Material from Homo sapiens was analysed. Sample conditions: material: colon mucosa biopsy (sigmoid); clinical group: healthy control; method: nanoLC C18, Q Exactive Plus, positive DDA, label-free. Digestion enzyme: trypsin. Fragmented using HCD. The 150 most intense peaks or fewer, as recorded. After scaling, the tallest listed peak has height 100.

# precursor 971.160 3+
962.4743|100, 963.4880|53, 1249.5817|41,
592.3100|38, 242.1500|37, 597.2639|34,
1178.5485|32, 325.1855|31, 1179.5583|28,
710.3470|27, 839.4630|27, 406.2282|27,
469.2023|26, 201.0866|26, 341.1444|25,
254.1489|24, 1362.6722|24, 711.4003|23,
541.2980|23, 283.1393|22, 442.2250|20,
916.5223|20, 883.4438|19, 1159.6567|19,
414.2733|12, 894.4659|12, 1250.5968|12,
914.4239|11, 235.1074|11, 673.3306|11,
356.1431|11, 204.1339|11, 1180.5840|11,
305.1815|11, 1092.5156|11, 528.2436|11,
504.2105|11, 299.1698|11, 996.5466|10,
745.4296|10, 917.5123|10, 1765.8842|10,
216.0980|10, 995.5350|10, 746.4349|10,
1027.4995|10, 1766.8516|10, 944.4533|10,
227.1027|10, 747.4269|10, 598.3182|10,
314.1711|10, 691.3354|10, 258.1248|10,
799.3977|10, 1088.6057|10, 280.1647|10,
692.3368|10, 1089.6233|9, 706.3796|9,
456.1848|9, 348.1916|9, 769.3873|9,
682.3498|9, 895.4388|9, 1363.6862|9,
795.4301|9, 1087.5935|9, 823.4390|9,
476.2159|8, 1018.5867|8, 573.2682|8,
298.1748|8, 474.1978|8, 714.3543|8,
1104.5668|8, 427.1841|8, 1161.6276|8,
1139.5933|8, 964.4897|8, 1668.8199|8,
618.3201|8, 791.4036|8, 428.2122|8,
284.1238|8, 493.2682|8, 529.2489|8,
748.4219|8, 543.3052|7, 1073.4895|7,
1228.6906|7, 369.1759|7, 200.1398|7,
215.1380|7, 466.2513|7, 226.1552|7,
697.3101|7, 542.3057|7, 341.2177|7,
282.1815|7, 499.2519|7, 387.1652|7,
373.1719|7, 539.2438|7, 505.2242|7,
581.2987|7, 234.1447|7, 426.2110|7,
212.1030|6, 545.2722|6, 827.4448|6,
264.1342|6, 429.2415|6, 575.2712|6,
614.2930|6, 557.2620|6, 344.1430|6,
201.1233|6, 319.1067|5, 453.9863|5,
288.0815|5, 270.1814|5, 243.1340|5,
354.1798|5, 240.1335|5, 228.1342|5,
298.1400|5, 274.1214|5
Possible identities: {"AEIQVGLQPGQGEQLLASEPSWWTTGK selected as M+1": "fairly high"}
Modified residues: none
Chemical formula: C130H200N34O42
Theoretical neutral mass: 2909.4559 Da
Matched intensity: 40%
Bonds covered: 16 of 26
Source protein: Damage-control phosphatase ARMT1 (ARMT1, Q9H993)
Position in protein: 405-431
Precursor neutral mass: 2910.458 Da (M+1 peak)
Order not fixed by the main ion series: A1-E2, P9-Q11, G12-L15, S18-E19, P20-W22, G26-K27
Fragment matches: b2 = 201.0866, y2 = 204.1339, internal VGL = 270.1814, internal QPG = 283.1393, internal GLQ = 299.1698, y3 = 305.1815, b3 = 314.1711, internal IQV = 341.2177, y4 = 406.2282, internal GEQL = 428.2122, b4 = 442.2250, internal PGQGE = 469.2023, b5 = 541.2980, b5 isotope = 542.3057, b6-NH3 = 581.2987, y5 = 592.3100, internal PGQGEQ = 597.2639, b6 = 598.3182, y12-NH3²⁺ = 673.3306, b7 = 711.4003, b8 = 839.4630, y16²⁺ = 895.4388, y8-H2O = 944.4533, y8 = 962.4743, y19-H2O²⁺ = 1027.4995, b11-NH3 = 1104.5668, y10 = 1178.5485, y10 isotope = 1179.5583, y11 = 1249.5817, y12 = 1362.6722, y12 isotope = 1363.6862